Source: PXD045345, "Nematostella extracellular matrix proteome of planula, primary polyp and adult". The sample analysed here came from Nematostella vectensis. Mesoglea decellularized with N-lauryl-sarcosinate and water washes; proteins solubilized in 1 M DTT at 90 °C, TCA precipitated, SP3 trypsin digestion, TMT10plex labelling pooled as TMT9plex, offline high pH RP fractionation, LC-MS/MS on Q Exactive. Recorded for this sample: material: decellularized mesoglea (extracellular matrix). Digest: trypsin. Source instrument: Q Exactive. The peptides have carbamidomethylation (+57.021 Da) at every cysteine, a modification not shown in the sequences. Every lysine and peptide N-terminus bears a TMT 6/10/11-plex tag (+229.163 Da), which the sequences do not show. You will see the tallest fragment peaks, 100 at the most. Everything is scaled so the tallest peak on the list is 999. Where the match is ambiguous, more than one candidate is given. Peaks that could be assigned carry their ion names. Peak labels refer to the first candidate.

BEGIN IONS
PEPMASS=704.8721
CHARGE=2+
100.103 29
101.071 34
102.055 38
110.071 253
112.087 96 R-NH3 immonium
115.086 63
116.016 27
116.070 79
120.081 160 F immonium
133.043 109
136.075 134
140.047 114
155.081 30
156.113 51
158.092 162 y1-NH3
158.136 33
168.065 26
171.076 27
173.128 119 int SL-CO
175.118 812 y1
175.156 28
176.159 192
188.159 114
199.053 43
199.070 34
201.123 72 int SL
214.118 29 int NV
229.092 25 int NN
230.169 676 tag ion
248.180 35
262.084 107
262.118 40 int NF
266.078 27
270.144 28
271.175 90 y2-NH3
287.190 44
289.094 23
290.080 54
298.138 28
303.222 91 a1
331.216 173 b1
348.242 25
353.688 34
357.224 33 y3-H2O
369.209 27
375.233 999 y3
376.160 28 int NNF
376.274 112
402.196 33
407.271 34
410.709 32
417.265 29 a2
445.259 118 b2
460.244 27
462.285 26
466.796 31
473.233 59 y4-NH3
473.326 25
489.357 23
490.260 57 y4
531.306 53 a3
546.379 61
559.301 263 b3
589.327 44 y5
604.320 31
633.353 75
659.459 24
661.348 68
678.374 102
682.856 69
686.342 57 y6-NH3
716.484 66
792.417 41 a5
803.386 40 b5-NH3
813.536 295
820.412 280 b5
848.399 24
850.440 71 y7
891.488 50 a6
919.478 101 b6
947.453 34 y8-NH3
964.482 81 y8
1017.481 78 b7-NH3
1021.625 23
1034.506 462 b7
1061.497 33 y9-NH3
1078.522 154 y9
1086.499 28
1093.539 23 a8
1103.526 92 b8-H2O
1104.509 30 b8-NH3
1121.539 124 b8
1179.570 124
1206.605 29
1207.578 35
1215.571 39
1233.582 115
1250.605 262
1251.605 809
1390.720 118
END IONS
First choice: TNNFNVDSLR
ID confidence: firm, 99%
Mods: only the fixed ones
Calculated mass: 1407.7309 Da
Precursor error: -0.9 ppm
Cleavages seen: 8 of 9
Taxon: Nematostella vectensis